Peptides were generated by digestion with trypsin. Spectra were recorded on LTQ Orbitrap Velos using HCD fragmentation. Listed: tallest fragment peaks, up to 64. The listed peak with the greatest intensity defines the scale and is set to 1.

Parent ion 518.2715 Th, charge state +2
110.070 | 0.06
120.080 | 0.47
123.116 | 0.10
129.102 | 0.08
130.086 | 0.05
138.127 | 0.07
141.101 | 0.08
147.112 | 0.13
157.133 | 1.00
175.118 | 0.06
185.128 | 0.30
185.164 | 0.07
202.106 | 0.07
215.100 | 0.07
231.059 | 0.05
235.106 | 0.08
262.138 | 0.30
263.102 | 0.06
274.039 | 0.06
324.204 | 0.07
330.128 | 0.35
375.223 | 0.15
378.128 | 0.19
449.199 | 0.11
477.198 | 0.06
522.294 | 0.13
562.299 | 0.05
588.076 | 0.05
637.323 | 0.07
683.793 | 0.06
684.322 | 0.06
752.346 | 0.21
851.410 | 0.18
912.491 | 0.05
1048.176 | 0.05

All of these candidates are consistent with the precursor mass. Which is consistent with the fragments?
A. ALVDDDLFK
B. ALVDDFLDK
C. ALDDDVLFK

Choose B, ALVDDFLDK.

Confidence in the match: 99%
Ions assigned: 157.133 is a2 | 120.080 is immonium F | 330.128 is internal-VDD | 262.138 is y2 | 185.128 is b2 | 752.346 is y6 | 378.128 is internal-DDF | 851.410 is y7 | 375.223 is y3 | 147.112 is y1 | 522.294 is y4 | 235.106 is internal-DF-CO | 129.102 is y1-H2O | 637.323 is y5 | 215.100 is internal-VD | 263.102 is internal-DF | 477.198 is internal-VDDF | 231.059 is internal-DD | 130.086 is y1-NH3